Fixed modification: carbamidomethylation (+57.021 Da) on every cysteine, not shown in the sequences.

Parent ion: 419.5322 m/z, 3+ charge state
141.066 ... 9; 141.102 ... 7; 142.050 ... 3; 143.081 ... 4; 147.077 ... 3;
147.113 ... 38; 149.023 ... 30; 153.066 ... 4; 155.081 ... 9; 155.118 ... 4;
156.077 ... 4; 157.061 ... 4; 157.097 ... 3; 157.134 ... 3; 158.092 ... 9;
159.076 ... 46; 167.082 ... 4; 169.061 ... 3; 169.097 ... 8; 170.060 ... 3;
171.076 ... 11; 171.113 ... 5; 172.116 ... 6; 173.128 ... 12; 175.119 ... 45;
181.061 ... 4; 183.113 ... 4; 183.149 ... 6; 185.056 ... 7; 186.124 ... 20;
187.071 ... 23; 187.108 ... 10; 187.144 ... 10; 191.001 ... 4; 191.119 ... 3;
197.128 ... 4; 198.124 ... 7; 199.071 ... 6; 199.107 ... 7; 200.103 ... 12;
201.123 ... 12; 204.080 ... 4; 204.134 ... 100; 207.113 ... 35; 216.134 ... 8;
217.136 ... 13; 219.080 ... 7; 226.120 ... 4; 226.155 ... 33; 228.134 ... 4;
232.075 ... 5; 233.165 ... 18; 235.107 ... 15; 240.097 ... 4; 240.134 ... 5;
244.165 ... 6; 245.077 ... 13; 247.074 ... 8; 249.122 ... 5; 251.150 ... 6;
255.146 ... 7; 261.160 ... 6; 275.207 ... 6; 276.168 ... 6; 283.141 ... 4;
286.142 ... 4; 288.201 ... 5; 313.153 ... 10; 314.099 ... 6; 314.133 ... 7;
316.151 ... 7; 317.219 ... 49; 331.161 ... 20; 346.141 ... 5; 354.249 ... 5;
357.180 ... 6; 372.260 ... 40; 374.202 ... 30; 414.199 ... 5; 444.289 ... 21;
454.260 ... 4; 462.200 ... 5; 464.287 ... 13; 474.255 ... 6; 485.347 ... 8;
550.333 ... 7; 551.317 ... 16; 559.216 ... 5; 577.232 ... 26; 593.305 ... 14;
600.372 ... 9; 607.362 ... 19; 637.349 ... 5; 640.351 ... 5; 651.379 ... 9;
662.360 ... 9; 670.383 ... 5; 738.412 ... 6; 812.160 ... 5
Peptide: KSDMDESFIGK
Confidence in the match: near certain, 99%
Mods: none; Error: -0.5 ppm; Intensity explained: 30%; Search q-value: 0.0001; Protein's organism: Madurella mycetomatis; Neutral mass: 1255.575 Da; Stretches of unproven order: K1-S2
Assigned peaks: 147.113: y1, 186.124: y2-18, 187.108: y2-17, 198.124: b2-18, 199.107: b2-17, 204.134: y2, 216.134: b2, 313.153: b3-18, 314.133: b3-17, 317.219: y3, 331.161: b3, 462.200: b4, 464.287: y4, 551.317: y5, 559.216: b5-18, 577.232: b5

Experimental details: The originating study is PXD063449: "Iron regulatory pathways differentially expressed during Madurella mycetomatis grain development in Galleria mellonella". Taxon: Madurella mycetomatis. Sample conditions: strain: MM55; material: mycelia; treatment: iron limitation; time: 7 days; medium: iron-deplete yeast nitrogen base with glucose and glutamine, pH 6.5; extract: SDS lysate, FASP tryptic digest. The proteins were cleaved with trypsin. Instrument = Q Exactive; fragmentation = HCD.